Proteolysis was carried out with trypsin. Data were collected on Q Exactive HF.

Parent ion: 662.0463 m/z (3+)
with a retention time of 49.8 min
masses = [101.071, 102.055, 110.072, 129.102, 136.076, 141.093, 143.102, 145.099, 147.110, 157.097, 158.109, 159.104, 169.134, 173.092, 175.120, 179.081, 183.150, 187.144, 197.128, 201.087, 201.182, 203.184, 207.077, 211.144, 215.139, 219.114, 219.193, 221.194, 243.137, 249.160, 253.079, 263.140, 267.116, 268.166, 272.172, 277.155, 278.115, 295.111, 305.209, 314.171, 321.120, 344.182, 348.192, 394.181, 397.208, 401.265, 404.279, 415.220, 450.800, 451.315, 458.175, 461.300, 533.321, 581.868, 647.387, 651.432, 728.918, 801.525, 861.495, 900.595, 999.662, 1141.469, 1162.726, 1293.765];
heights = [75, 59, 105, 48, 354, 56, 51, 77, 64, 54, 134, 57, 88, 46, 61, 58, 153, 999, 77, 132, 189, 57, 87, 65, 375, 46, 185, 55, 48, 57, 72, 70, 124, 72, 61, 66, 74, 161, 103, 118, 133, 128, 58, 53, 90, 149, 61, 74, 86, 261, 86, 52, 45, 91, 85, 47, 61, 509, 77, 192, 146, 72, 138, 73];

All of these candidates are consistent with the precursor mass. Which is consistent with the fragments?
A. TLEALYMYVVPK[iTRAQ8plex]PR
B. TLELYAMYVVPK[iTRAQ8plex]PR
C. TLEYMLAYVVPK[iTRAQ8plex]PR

A, sequence TLEALYMYVVPK[iTRAQ8plex]PR. b and y ions with a match: 15 for A, 13 for B and 11 for C.

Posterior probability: 0.99
Assigned peaks: 187.144 = a2 | 801.525 = y4 | 215.139 = b2 | 136.076 = imm. Y | 900.595 = y5 | 295.111 = internal YM | 401.265 = y4++ | 999.662 = y6 | 1162.726 = y7 | 201.087 = internal EA | 344.182 = b3 | 267.116 = internal YM-CO | 314.171 = internal LEA | 581.868 = y7++ | 397.208 = b4-H2O | 458.175 = internal YMY | 450.800 = y5++ | 647.387 = y8++ | 197.128 = b2-H2O | 415.220 = b4 | 1293.765 = y8 | 263.140 = internal YV | 277.155 = internal LY | 272.172 = y2 | 728.918 = y9++ | 175.120 = y1 | 102.055 = imm. E | 348.192 = internal ALY | 249.160 = internal LY-CO | 394.181 = internal MYV | 173.092 = internal EA-CO